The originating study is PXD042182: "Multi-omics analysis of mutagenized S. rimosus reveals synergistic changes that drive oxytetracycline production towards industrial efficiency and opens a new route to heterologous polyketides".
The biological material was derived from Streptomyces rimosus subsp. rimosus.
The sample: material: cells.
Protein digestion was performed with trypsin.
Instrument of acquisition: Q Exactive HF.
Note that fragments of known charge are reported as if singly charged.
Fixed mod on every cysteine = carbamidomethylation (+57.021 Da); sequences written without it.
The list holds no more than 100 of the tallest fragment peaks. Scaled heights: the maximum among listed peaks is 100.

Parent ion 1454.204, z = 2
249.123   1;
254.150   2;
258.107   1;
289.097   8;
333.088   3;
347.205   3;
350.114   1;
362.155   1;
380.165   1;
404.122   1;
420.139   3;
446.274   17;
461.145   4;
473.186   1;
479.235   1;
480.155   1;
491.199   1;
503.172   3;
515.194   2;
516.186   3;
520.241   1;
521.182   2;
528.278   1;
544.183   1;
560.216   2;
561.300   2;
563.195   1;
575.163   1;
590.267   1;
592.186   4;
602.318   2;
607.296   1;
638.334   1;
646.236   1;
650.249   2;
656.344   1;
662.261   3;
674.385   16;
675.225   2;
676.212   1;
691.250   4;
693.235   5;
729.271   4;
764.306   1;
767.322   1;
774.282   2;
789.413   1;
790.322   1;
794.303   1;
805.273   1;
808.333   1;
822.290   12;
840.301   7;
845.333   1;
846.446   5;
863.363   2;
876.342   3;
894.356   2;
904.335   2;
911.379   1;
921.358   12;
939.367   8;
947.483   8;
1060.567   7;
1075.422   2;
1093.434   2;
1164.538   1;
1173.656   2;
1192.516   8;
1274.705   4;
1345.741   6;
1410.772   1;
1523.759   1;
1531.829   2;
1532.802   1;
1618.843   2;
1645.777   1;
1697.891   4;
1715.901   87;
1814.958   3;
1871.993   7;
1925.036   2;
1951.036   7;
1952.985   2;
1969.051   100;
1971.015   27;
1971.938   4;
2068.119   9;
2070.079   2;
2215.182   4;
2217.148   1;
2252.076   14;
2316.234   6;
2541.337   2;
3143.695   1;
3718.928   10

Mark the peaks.
m/z 347.21: y3
m/z 446.27: y4
m/z 561.30: y5
m/z 674.39: y6
m/z 789.41: y7
m/z 947.48: y9
m/z 1060.57: y10
m/z 1173.66: y11
m/z 1274.71: y12
m/z 1345.74: y13
m/z 1531.83: y14
m/z 1618.84: y15
m/z 1715.90: y16
m/z 1814.96: y17
m/z 1871.99: y18
m/z 1969.05: y19
m/z 2068.12: y20
m/z 2215.18: y21
m/z 2316.23: y22
m/z 333.09: b3
m/z 461.15: b4
m/z 592.19: b5
m/z 693.24: b6
m/z 840.30: b7
m/z 939.37: b8
m/z 1093.43: b10
m/z 1192.52: b11
m/z 1697.89: y16-H2O
m/z 1951.04: y19-H2O
m/z 575.16: b5-NH3
m/z 675.23: b6-H2O
m/z 676.21: b6-NH3
m/z 822.29: b7-H2O
m/z 921.36: b8-H2O
m/z 911.38: a8
m/z 249.12: int. TF
m/z 254.15: int. VPG
m/z 289.10: int. CQ
m/z 362.16: int. MTF-H2O
m/z 380.17: int. MTF
m/z 404.12: int. DCQ
m/z 420.14: int. CQM
m/z 479.24: int. MTFV
m/z 521.18: int. CQMT
m/z 656.34: int. PSWATL

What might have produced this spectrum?
GDCQMTFVPGVPSWATLLTGDLDVATR
Reliability: secure

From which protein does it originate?
27 kDa antigen Cfp30B (SRIMR7_36310, A0ABY3ZE21), residues 2 to 28.